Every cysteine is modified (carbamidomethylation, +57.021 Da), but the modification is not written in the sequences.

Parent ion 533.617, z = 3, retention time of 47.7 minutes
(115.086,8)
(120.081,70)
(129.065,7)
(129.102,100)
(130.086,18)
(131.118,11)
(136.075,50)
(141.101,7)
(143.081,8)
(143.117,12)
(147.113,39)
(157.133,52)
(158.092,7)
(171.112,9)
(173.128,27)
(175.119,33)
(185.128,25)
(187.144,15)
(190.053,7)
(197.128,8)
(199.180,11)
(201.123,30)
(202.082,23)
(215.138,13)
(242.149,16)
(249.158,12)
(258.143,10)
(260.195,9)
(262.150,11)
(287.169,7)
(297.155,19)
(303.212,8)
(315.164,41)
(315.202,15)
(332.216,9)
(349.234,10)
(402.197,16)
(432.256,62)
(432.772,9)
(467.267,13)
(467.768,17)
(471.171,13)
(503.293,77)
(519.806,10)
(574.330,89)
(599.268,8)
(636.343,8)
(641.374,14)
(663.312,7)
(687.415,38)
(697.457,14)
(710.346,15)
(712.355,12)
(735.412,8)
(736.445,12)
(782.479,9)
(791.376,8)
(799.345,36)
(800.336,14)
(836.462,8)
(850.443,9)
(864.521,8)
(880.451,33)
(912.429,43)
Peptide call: AEKPDEEILAAGISR [confident, 99%]
Mods: none | Monoisotopic mass: 1597.8312 Da | Matched intensity: 32% | Bonds covered: 7 of 14 | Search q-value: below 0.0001 | Precursor neutral mass: 1597.829 Da
Fragment annotation: y1 at 175.12; y2 at 262.15; y4 at 432.26; y5 at 503.29; y6 at 574.33; y7 at 687.42; b7 at 799.35; b8 at 912.43; y1-NH3 at 158.09; y8-H2O at 782.48; internal-AGI at 242.15; internal-GIS at 258.14; internal-PDEE at 471.17

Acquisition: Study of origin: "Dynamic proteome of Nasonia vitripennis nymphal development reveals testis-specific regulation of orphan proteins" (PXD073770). organism=Nasonia vitripennis. Proteins were cut into peptides with trypsin. The peptides were measured on Q Exactive HF.